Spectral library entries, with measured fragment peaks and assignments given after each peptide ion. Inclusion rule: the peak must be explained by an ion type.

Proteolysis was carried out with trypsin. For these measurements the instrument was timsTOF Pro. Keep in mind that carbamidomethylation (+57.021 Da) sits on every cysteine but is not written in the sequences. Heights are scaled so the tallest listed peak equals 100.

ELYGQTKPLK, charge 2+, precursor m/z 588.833
230.149   11 int TK
243.133   10 b2
357.250   34 y3
358.208   11 int QTK
445.208   9 b4-H2O
467.770   17 y8++
586.384   9 y5
692.321   7 b6
697.419   9 y6-NH3
714.451   11 y6
753.466   6 y7-H2O
771.470   100 y7
934.534   78 y8
1012.536   8 b9-H2O
Probability correct: 0.99

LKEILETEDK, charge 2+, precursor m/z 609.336
242.185   4 b2
243.132   4 int EI
262.137   6 y2
344.183   4 int LET
346.123   4 int TED
353.216   6 b3-H2O
356.217   4 int EIL
371.227   23 b3
373.171   9 y3-H2O
391.182   9 y3
456.316   3 a4
473.220   6 int LETE
475.167   4 int ETED
484.310   5 b4
485.258   4 int EILE
492.229   33 y4
597.399   3 b5
603.262   13 y5-H2O
621.271   38 y5
716.345   6 y6-H2O
734.355   66 y6
829.429   5 y7-H2O
847.440   51 y7
958.472   21 y8-H2O
976.482   100 y8
1087.555   11 y9-NH3
1104.576   54 y9
1217.660   17 prec
Probability correct: 0.99